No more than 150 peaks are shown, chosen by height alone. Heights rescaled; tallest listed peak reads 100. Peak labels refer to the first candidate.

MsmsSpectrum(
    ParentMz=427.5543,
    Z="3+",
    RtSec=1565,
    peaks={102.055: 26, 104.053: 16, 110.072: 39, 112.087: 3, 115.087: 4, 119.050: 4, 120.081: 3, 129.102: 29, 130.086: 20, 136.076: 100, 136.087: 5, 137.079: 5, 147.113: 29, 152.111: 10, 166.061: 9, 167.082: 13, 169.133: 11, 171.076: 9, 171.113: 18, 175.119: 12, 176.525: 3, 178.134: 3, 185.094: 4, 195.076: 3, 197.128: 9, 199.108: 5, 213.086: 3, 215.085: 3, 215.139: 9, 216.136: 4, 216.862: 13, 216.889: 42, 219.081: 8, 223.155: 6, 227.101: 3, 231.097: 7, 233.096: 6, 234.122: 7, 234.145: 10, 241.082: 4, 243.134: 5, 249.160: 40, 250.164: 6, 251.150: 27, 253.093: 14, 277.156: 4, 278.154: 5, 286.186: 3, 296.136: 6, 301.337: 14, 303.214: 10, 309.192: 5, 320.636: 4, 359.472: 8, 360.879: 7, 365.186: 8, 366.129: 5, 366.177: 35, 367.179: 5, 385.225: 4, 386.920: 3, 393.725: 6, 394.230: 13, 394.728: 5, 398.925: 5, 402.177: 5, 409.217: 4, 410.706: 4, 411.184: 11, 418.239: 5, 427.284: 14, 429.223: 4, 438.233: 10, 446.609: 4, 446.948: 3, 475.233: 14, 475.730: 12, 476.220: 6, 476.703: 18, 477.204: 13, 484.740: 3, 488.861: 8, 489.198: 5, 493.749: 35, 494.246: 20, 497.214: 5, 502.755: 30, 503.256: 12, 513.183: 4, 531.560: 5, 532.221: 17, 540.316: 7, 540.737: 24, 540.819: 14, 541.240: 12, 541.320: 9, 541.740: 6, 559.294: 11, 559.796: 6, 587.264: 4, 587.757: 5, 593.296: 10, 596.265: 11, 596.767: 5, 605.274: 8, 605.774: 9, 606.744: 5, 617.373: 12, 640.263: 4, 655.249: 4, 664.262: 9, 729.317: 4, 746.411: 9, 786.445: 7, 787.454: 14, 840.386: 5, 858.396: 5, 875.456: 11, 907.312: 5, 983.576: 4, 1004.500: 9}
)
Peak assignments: y1 147.113 | y2 234.145 | y5 617.373 | y5^2 309.192 | y6 746.411 | y7 875.456 | y7^2 438.233 | y8 1004.500 | y8^2 502.755 | y9^2 559.294 | b2 277.156 | y1-H2O 129.102 | y1-NH3 130.086 | y2-H2O 216.136 | y7-H2O^2 429.223 | y8-H2O^2 493.749 | a2 249.160 | Imm-E 102.055 | Imm-R-NH3 112.087 | Imm-Y 136.076 | Imm-Y+i 137.079 | a2+i 250.164 | y8^2+i 503.256 | y9^2+i 559.796
Sequences that fit:
1) YIEEENRLSK - confident
PTMs: none; Molecular formula: C55H89N15O20; Monoisotopic mass: 1279.6408 Da; Mass error: +0.2 ppm; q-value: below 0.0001; From protein: Multiple C2 and transmembrane domain-containing protein 1 (Mctp1, E9PV86); Order not fixed by the main ion series: N6-L8

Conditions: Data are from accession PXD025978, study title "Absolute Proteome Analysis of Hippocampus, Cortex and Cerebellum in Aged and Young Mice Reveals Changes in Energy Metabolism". Organism(s): Mus musculus. Sample conditions: strain: C57BL/10J; extract: SDS lysate, MED FASP LysC and trypsin digest. Enzyme used for proteolysis: trypsin. Instrument used: Q Exactive HF. Fragmentation used: HCD.